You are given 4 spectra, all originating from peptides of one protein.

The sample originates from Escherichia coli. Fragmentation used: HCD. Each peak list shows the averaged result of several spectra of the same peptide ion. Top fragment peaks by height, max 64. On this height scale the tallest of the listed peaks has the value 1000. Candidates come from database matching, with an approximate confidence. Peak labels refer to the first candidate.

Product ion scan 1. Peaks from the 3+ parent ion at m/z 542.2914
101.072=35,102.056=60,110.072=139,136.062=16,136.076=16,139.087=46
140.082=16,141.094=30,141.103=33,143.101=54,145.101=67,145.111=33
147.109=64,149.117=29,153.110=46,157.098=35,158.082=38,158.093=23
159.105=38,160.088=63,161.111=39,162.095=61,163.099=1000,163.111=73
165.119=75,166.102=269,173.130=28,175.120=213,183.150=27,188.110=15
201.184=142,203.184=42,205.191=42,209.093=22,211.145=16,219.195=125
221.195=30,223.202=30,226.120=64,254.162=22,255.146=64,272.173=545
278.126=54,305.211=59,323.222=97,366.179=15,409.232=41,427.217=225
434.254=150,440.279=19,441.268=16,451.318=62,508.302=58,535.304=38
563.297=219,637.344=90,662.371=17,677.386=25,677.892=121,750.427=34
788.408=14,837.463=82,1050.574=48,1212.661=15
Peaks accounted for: y(1) +R at 175.120, y(2) +P at 272.173, y(3) +H at 409.232, y(4) +V at 508.302, y(5) +E at 637.344, y(6) +I at 750.427, y(7) +S at 837.463, b(1) +[iTRAQ8plex]-E at 434.254, b(2) +E at 563.297, b(4) +PQ at 788.408, y(1)-NH3 at 158.093, y(2)-H2O at 254.162, y(2)-NH3 at 255.146, a(2) at 535.304, EVH internal at 366.179, immonium Q at 101.072, immonium E at 102.056, immonium H at 110.072, intact tag at 305.211
Candidate: [iTRAQ8plex]-EEPQSIEVHPR
Confidence in the match: 99%

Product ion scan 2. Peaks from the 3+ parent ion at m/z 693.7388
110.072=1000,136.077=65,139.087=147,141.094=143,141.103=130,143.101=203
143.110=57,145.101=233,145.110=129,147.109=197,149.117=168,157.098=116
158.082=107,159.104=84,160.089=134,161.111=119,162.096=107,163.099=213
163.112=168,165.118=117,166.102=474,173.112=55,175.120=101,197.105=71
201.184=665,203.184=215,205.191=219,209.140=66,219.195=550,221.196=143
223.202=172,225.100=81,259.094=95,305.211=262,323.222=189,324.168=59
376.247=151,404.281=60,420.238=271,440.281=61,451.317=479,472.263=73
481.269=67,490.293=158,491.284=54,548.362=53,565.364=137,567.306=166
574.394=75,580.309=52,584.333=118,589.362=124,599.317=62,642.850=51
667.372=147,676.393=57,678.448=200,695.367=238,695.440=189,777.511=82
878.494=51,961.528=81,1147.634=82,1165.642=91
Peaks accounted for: y(1) +K[iTRAQ8plex] at 451.317, y(2) +N at 565.364, y(3) +I at 678.448, y(4) +V at 777.511, b(1) +[iTRAQ8plex]-A at 376.247, b(2) +N at 490.293, b(3) +V at 589.362, b(4) +S at 676.393, b(6) +TT at 878.494, b(9) +TVS at 1165.642, b(7)-H2O at 961.528, b(9)-H2O at 1147.634, b(10)-H2O++ at 642.850, VSH internal at 324.168, immonium H at 110.072, intact tag at 305.211
Candidate: [iTRAQ8plex]-ANVSTTTVSHVINK[iTRAQ8plex]
Confidence in the match: 99%

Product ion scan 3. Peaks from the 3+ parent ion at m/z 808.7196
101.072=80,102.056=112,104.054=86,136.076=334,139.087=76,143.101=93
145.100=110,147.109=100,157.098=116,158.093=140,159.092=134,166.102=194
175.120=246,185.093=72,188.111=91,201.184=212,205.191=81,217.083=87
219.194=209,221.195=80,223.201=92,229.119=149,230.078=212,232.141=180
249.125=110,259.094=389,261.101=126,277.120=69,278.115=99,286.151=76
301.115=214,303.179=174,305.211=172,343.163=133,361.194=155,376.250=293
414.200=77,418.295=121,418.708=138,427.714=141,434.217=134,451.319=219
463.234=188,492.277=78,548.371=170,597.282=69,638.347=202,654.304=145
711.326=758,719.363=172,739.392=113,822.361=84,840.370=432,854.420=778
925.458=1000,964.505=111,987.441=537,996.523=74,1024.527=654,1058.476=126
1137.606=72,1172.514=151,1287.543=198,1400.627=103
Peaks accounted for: y(1) +R at 175.120, y(2) +G at 232.141, y(3) +A at 303.179, y(4) +M at 434.217, y(5) +Y at 597.282, y(6) +G at 654.304, y(7) +G at 711.326, y(8) +E at 840.370, y(9) +F at 987.441, y(10) +A at 1058.476, y(11) +N at 1172.514, y(12) +D at 1287.543, y(13) +I at 1400.627, b(1) +[iTRAQ8plex]-A at 376.250, b(3) +DF at 638.347, b(4) +T at 739.392, b(5) +D at 854.420, b(6) +A at 925.458, b(7) +V at 1024.527, b(8) +I at 1137.606, y(1)-NH3 at 158.093, y(3)-NH3 at 286.151, y(8)-H2O at 822.361, a(7) at 996.523, TD internal at 217.083, ID internal at 229.119, DN internal at 230.078, FT internal at 249.125, FE internal at 277.120, GGY internal at 278.115, DNA internal at 301.115, IDN internal at 343.163, IDNA internal at 414.200, immonium E at 102.056, immonium M at 104.054, immonium Y at 136.076, intact tag at 305.211
Candidate: [iTRAQ8plex]-ADFTDAVIDNAFEGGYMAGR
Confidence in the match: 99%

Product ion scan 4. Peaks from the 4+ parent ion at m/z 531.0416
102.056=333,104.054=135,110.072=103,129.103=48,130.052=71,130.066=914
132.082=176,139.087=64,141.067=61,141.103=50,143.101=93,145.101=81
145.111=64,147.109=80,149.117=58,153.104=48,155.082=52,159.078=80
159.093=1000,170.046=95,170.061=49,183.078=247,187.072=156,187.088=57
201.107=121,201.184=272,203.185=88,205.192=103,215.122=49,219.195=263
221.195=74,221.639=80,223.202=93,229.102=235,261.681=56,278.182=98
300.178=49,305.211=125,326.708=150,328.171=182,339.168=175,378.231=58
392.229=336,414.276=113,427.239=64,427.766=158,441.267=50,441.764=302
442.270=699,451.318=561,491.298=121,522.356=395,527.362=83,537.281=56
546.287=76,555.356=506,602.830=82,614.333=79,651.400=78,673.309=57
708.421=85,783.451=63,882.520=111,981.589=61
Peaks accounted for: y(1) +K[iTRAQ8plex] at 451.318, y(2) +A at 522.356, y(2)++ at 261.681, y(3) +E at 651.400, y(4) +G at 708.421, b(1) +[iTRAQ8plex]-H at 442.270, b(1)++ at 221.639, b(2) +I at 555.356, b(2)++ at 278.182, b(3)++ +P at 326.708, b(4) +M at 783.451, b(4)++ at 392.229, b(5) +V at 882.520, b(5)++ at 441.764, b(6) +V at 981.589, b(6)++ at 491.298, b(8)++ +MD at 614.333, a(1) at 414.276, a(2) at 527.362, GE-CO internal at 159.078, GE internal at 187.072, PM-CO internal at 201.107, PM internal at 229.102, PMV internal at 328.171, PMVV internal at 427.239, PMVVMD internal at 673.309, immonium E at 102.056, immonium M at 104.054, immonium H at 110.072, immonium W at 159.093, intact tag at 305.211
Candidate: [iTRAQ8plex]-HIPMVVMDWGEAK[iTRAQ8plex]
Confidence in the match: 99%

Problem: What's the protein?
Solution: HTH-type transcriptional repressor PurR (purR, P0ACP7).

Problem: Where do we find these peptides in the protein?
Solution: ANVSTTTVSHVINK (11-24), HIPMVVMDWGEAK (139-151), ADFTDAVIDNAFEGGYMAGR (152-171), EEPQSIEVHPR (314-324).

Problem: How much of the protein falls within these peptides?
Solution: Sequence coverage: 58/341 residues, 17%.